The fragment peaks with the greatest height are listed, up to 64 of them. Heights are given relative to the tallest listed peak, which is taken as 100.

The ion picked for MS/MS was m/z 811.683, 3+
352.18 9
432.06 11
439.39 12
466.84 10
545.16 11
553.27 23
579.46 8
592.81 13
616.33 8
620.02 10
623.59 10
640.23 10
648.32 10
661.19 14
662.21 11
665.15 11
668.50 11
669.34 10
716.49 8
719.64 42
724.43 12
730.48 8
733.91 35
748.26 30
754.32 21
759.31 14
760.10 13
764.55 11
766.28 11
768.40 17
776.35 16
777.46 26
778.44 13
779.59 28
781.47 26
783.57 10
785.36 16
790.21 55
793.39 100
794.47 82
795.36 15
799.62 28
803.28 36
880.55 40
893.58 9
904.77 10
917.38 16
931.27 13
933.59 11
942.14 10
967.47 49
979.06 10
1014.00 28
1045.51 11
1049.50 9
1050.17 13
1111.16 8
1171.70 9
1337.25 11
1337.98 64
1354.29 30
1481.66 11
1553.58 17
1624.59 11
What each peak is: {"y6": 793.39, "y7 +S": 880.55, "y8 +S": 967.47, "y18^2": 1049.50, "b11^2": 620.02, "b13^2 +DI": 733.91, "b14 +S": 1553.58, "b14^2": 777.46, "b19^2": 1050.17, "b7-H2O": 790.21, "b12-H2O^2": 668.50, "b14-H2O^2": 768.40}
First choice: SFTTQNEGPEM(ox)DISSPDFVC(cam)R
Probability correct: 0.60
Other candidates: none
Observed mass: 2432.027 Da

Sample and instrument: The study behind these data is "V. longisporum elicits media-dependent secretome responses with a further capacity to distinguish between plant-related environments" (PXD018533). The sample was obtained from Verticillium longisporum. Supernatant proteins precipitated with TCA/acetone, separated by 12% SDS-PAGE, lanes cut into ten slices, in-gel trypsin digestion; C18 PepMap nano-LC with LTQ Velos Pro MS/MS; Proteome Discoverer Sequest/Mascot search, spectral counting. Recorded for this sample: strain: Vl43; material: culture supernatant (exoproteome); medium: simulated xylem medium; time: 4 days in test medium after 4 days pre-culture. enzyme=trypsin. Spectra from LTQ Orbitrap Velos, fragmentation method CID. The fragment scans are low resolution (about ±0.5 m/z).